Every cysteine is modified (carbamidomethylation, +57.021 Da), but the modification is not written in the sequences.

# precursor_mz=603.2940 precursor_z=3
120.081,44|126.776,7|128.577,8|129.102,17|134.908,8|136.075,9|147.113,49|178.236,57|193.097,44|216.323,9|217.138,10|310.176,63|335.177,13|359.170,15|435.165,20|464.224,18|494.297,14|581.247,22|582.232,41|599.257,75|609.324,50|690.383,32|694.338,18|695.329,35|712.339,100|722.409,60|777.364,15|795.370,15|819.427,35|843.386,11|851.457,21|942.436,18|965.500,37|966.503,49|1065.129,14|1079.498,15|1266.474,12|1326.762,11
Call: QHGEFIMNELDAIYK
Certainty: 0.99
Elemental formula: C81H122N20O25S; Precursor error: -0.5 ppm; Matched intensity: 61%; Bonds covered: 9 of 14; Source protein: Maestro heat-like repeat-containing protein family member 1 (LOC113506907, A0A7E5WZ73); Neutral mass: 1806.860 Da
Ions assigned:
mz,ion
147.113,y1
310.176,y2
494.297,y4
609.324,y5
722.409,y6
851.457,y7
965.500,y8
599.257,b5
712.339,b6
843.386,b7
129.102,y1-H2O
1079.498,y9-NH3
435.165,b4-NH3
581.247,b5-H2O
582.232,b5-NH3
694.338,b6-H2O
120.081,Imm-F
136.075,Imm-Y

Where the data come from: Species in the dataset: Spodoptera frugiperda and Trichoplusia ni. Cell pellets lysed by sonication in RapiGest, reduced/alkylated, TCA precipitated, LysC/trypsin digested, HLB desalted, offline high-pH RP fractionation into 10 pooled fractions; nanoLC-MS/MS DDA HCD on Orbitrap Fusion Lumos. Sample details: strain: High Five; material: cells; extract: tryptic peptides, high pH reversed-phase prefractionated; method: MaxQuant Andromeda peak list, HCD FTMS. Peptides were produced with trypsin as the protease. Where isotope peaks gave a fragment's charge, it was converted to its singly charged m/z.